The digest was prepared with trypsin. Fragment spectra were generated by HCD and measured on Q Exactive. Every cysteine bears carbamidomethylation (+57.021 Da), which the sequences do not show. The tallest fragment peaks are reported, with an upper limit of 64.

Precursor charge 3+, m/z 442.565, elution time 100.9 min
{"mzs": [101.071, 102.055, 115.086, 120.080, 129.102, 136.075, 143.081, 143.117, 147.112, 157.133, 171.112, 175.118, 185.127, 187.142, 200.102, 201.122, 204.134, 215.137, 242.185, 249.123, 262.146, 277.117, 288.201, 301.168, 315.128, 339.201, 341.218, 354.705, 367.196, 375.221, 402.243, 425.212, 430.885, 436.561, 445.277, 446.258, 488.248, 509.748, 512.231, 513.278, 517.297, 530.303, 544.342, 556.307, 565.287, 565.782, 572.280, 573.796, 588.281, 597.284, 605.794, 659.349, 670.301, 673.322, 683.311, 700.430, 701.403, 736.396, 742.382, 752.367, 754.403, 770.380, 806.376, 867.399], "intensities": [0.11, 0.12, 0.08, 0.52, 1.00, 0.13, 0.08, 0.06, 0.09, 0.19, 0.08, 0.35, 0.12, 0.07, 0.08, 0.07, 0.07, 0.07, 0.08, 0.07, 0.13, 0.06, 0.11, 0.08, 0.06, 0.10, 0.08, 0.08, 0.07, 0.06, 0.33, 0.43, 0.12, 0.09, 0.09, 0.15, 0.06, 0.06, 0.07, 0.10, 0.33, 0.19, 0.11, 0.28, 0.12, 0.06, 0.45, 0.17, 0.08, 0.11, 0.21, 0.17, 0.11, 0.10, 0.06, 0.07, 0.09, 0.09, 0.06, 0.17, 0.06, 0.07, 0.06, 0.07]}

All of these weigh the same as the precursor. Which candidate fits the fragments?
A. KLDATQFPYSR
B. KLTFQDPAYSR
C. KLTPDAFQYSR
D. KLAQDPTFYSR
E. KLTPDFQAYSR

D, KLAQDPTFYSR. In terms of matched b and y ions, the counts are 4 for A, 5 for B, 4 for C, 9 for D and 4 for E.

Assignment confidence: confident
Annotation:
| m/z | ion |
|---|---|
| 101.071 | immonium Q |
| 120.080 | immonium F |
| 136.075 | immonium Y |
| 175.118 | y_1 |
| 242.185 | b_2 |
| 262.146 | y_2 |
| 315.128 | internal-AQD |
| 425.212 | y_3 |
| 436.561 | precursor-H2O^3+ |
| 556.307 | b_5 |
| 572.280 | y_4 |
| 673.322 | y_5 |
| 736.396 | b_7-H2O |
| 752.367 | y_6-H2O |
| 754.403 | b_7 |
| 770.380 | y_6 |
| 867.399 | y_7-H2O |